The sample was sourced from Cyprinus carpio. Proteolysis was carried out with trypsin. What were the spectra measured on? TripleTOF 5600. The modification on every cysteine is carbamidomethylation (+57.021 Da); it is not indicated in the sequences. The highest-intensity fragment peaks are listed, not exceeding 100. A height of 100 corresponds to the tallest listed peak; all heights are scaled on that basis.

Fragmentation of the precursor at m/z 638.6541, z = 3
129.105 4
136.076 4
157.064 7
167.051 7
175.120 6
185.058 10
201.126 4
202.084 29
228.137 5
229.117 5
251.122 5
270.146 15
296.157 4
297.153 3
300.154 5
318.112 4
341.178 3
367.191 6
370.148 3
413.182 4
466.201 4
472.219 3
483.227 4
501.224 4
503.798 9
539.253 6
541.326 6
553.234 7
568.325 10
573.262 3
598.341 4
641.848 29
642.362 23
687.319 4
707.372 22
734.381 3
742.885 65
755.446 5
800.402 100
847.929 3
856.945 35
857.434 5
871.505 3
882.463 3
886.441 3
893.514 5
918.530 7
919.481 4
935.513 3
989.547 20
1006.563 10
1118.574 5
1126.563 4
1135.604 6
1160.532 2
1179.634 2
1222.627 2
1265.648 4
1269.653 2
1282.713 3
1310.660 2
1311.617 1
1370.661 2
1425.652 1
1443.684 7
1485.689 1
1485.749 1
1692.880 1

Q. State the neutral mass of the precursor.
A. A neutral mass of 1912.940 Da follows from (m/z − 1.00728) × 3.

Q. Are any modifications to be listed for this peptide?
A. No.

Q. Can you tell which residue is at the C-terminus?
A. Arginine, R.

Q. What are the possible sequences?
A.
1) SNIDAMFEAYITNLRR - confident, 99%

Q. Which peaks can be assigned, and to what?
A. 136.076 -> imm(Y) | 175.120 -> y(1) | 185.058 -> b(2)-NH3 | 201.126 -> int(ID-CO) | 202.084 -> b(2) | 228.137 -> int(NI) | 229.117 -> int(ID) | 297.153 -> b(3)-H2O | 300.154 -> int(IDA) | 318.112 -> int(DAM) | 483.227 -> b(5)-H2O | 501.224 -> b(5) | 503.798 -> y(8) 2+ | 541.326 -> y(4)-NH3 | 568.325 -> y(9) 2+ | 641.848 -> y(10) 2+ | 642.362 -> y(5)-NH3 | 707.372 -> y(11) 2+ | 734.381 -> y(12)-NH3 2+ | 742.885 -> y(12) 2+ | 755.446 -> y(6)-NH3 | 800.402 -> y(13) 2+ | 847.929 -> y(14)-H2O 2+ | 856.945 -> y(14) 2+ | 918.530 -> y(7)-NH3 | 989.547 -> y(8)-NH3 | 1006.563 -> y(8) | 1118.574 -> y(9)-NH3 | 1135.604 -> y(9) | 1265.648 -> y(10)-NH3 | 1282.713 -> y(10)